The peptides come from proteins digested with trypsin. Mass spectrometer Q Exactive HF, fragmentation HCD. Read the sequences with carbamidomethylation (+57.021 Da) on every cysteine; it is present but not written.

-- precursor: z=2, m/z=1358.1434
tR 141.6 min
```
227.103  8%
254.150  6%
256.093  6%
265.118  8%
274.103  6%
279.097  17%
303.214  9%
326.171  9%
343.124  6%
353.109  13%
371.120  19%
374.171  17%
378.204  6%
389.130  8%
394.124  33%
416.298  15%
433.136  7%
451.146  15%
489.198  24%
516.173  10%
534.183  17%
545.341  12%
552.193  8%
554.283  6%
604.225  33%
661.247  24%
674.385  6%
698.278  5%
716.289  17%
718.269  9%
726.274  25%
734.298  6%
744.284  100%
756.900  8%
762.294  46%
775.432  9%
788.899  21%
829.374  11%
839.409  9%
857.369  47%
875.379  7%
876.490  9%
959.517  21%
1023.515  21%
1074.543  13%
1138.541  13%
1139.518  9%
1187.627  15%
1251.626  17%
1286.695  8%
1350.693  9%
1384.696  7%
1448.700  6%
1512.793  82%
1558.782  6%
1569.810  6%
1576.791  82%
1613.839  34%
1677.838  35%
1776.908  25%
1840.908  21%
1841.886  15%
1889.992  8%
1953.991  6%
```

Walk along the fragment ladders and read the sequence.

For precursor m/z 1358.1434 and charge 2+: neutral mass 2714.272 Da.

The y-ion series, read from the C-terminus, with a start of 19.018 (water plus a proton):
y2 303.214: +284.196 = perhaps K + R (order unknown)
y3 416.298: +113.084 = L/I
y4 545.341: +129.043 = E
y5 674.385: +129.044 = E
y6 775.432: +101.047 = T
y8 1023.515: +248.083 = perhaps M(+15.99) + T (order unknown)
y9 1138.541: +115.026 = D
y10 1251.626: +113.085 = L/I
y11 1350.693: +99.067 = V
y13 1576.791: +226.098 = perhaps E + P (order unknown)
y14 1677.838: +101.047 = T
y15 1840.908: +163.070 = Y
y16 1953.991: +113.083 = L/I
The last y ion falls 761.29 short of MH+, which corresponds to a stretch that the mass alone does not identify

Here is the b series, read from the N-terminus and starting from a proton (1.007):
b? 374.171: +373.164 = a stretch that the mass alone does not identify
b? 489.198: +115.027 = D
b? 604.225: +115.027 = D
b? 661.247: +57.022 = G
b? 762.294: +101.047 = T
b? 875.379: +113.085 = L/I

So far the sequence reads {373.164}DDGTLYT{226.098}VLD{248.083}TEEL{284.196}, with masses in place of the unread parts. Each L may be isoleucine.

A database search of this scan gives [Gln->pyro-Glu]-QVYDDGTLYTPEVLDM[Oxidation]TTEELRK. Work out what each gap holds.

[Gln->pyro-Glu]-QVY accounts for the 373.164 gap (calc. 373.164).
PE accounts for the 226.098 gap (calc. 226.095).
M[Oxidation]T accounts for the 248.083 gap (calc. 248.083).
RK accounts for the 284.196 gap (calc. 284.196).
Peptide mass: 2714.263 Da (calculated).

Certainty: very strong
Interpreted peaks: 227.103 (internal-PE), 256.093 (internal-DGT-H2O), 265.118 (internal-YT), 274.103 (internal-DGT), 279.097 (internal-YD), 303.214 (y2), 326.171 (internal-PEV), 374.171 (b3), 378.204 (internal-TLY), 389.130 (internal-DDGT), 394.124 (internal-YDD), 416.298 (y3), 451.146 (internal-YDDG), 489.198 (b4), 545.341 (y4), 554.283 (internal-PEVLD), 604.225 (b5), 661.247 (b6), 674.385 (y5), 734.298 (a7), 744.284 (b7-H2O), 756.900 (y13-CH4SO 2+), 762.294 (b7), 775.432 (y6), 788.899 (y13 2+), 857.369 (b8-H2O), 875.379 (b8), 959.517 (y8-CH4SO), 1023.515 (y8), 1074.543 (y9-CH4SO), 1138.541 (y9), 1187.627 (y10-CH4SO), 1251.626 (y10), 1286.695 (y11-CH4SO), 1350.693 (y11), 1512.793 (y13-CH4SO), 1558.782 (y13-H2O), 1576.791 (y13), 1613.839 (y14-CH4SO), 1677.838 (y14), 1776.908 (y15-CH4SO), 1840.908 (y15), 1889.992 (y16-CH4SO), 1953.991 (y16)